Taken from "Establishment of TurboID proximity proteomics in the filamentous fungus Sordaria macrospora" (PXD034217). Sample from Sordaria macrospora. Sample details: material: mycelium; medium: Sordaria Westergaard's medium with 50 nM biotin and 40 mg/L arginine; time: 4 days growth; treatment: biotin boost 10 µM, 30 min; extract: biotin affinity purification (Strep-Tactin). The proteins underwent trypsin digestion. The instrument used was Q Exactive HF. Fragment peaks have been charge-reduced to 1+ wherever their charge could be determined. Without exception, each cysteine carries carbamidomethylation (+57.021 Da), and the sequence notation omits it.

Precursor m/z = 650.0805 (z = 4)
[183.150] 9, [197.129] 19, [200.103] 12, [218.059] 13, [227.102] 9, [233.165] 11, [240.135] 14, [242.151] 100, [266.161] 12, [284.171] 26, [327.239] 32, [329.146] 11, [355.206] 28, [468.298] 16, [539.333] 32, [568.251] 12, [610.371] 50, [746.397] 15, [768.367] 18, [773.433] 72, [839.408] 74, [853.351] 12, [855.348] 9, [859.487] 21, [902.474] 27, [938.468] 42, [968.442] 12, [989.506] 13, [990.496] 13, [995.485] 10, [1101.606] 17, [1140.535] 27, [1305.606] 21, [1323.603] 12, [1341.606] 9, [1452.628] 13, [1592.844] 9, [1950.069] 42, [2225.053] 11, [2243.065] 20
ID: LGALPEGFHTVAVSDNSEYAAIAHK
Confidence: 90%
Modifications: none; Formula: C116H177N31O37; Monoisotopic mass: 2596.2922 Da; Matched intensity: 53%; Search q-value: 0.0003; From protein: GMP synthase [glutamine-hydrolyzing] (SMACR_09163, A0A8S8ZY63); Protein positions: 151-175; Taxon: Sordaria macrospora
Peak labels:
[183.150] 9 [unassigned], [197.129] 19 [unassigned], [200.103] 12 [unassigned], [218.059] 13 [unassigned], [227.102] 9 [int PE], [233.165] 11 [unassigned], [240.135] 14 [unassigned], [242.151] 100 [b3+], [266.161] 12 [y2-H2O+], [284.171] 26 [y2+], [327.239] 32 [unassigned], [329.146] 11 [unassigned], [355.206] 28 [y3+], [468.298] 16 [y4+], [539.333] 32 [y5+], [568.251] 12 [int PEGFH], [610.371] 50 [y6+], [746.397] 15 [unassigned], [768.367] 18 [unassigned], [773.433] 72 [y7+], [839.408] 74 [b17-H2O++], [853.351] 12 [unassigned], [855.348] 9 [unassigned], [859.487] 21 [unassigned], [902.474] 27 [y8+], [938.468] 42 [unassigned], [968.442] 12 [unassigned], [989.506] 13 [y9+], [990.496] 13 [unassigned], [995.485] 10 [unassigned], [1101.606] 17 [unassigned], [1140.535] 27 [unassigned], [1305.606] 21 [y12+], [1323.603] 12 [unassigned], [1341.606] 9 [unassigned], [1452.628] 13 [unassigned], [1592.844] 9 [unassigned], [1950.069] 42 [unassigned], [2225.053] 11 [unassigned], [2243.065] 20 [unassigned]